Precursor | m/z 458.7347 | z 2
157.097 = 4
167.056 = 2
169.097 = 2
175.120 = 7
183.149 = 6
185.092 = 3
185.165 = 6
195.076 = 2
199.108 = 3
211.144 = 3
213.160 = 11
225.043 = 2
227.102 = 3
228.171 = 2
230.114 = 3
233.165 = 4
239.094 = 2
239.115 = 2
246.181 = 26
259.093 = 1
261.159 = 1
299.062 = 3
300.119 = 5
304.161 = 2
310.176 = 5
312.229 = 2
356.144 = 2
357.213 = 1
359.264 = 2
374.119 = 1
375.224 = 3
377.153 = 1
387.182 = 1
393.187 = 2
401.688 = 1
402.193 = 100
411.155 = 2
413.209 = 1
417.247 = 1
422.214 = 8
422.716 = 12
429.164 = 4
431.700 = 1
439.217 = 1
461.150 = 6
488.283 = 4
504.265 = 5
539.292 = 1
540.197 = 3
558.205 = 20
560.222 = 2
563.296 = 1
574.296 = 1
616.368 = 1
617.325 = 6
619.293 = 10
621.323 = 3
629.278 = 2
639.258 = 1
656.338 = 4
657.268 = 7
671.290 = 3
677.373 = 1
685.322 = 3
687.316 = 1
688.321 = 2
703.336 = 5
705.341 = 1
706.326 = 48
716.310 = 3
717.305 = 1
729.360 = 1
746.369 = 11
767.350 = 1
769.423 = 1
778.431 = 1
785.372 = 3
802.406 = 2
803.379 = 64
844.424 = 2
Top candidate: IPSDEEVK (very strong, 99%)
Calculated monoisotopic mass: 915.4549 Da; Mass error: -0.1 ppm; Matched intensity: 66%; Bond coverage: 6 of 7; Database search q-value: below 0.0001; Source protein: Acetolactate synthase (ilvB, O66759); Position in protein: 174-181; Residues whose order the peaks leave open: V7-K8
Fragment matches:
y2: 246.181
y3: 375.224
y4: 504.265
y5: 619.293
y6: 706.326
y7: 803.379
y7 2+: 402.193
b2: 211.144
b6: 671.290
y2-H2O: 228.171
y3-H2O: 357.213
y6-H2O: 688.321
y7-H2O: 785.372
y7-H2O 2+: 393.187
a2: 183.149
internal-PS-CO: 157.097
internal-PS: 185.092
internal-EE: 259.093
internal-PSD: 300.119
internal-DEE: 374.119
internal-PSDE: 429.164
internal-SDEE: 461.150
internal-PSDEE: 558.205

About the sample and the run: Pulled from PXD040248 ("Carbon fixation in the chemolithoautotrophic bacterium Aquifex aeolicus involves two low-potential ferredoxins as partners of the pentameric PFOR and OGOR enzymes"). The sample is from Aquifex aeolicus. Experimental condition: strain: VF5; material: cells; medium: SME mineral medium with thiosulfate under H2/CO2; time: late exponential phase; extract: total protein extract (5% SDS), S-Trap digestion. Enzyme: trypsin. Fragmentation was carried out by HCD, with Q Exactive as the instrument.